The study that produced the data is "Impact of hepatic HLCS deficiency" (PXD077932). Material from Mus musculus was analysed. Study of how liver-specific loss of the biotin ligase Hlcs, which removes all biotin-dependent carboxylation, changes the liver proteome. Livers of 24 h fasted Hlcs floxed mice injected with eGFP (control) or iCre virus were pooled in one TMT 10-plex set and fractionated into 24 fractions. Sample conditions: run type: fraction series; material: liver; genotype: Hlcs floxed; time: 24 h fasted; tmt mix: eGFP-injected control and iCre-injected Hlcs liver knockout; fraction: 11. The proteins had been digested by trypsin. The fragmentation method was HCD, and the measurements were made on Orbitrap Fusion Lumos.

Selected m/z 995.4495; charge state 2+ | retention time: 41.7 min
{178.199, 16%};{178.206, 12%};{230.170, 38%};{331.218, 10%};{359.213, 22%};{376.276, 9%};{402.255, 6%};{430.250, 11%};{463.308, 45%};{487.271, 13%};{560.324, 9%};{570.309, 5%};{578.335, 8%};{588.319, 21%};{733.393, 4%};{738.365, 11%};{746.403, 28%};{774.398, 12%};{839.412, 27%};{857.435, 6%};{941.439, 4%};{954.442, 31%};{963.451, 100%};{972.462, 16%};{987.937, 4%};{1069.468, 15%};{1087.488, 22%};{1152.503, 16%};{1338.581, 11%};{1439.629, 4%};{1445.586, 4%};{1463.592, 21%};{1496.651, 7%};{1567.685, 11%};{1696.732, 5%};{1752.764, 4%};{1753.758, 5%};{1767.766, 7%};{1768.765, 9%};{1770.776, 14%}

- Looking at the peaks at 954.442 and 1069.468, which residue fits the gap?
  Gap of 115.026 observed, consistent with residue mass 115.027 for aspartate (D).

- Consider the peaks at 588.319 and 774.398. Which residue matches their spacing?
  Between the peaks lies a gap of 186.079, matching tryptophan (W), for which the residue mass is 186.079.

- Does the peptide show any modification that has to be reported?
  Yes, it has a TMT 6/10/11-plex tag on the N-terminus, oxidation on M6, carbamidomethylation on C10 and a TMT 6/10/11-plex tag on K13.

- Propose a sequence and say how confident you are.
  [+229.1629]-EAGTWM[+15.9949]DDTC[+57.0215]DSK[+229.1629]
Match probability: 99%

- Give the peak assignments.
  230.170 = intact tag, 331.218 = a1, 359.213 = b1, 376.276 = y1, 402.255 = a2, 430.250 = b2, 463.308 = y2, 487.271 = b3, 560.324 = y3-H2O, 570.309 = b4-H2O, 578.335 = y3, 588.319 = b4, 738.365 = y4, 746.403 = a5, 774.398 = b5, 839.412 = y5, 857.435 = b6-CH4SO, 954.442 = y6, 963.451 = prec-CH4SO++, 972.462 = b7-CH4SO, 1069.468 = y7, 1087.488 = b8-CH4SO, 1152.503 = y8-CH4SO, 1338.581 = y9-CH4SO, 1439.629 = y10-CH4SO, 1463.592 = b11-CH4SO, 1496.651 = y11-CH4SO, 1567.685 = y12-CH4SO

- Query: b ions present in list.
  b1, b2, b3, b4 and b5.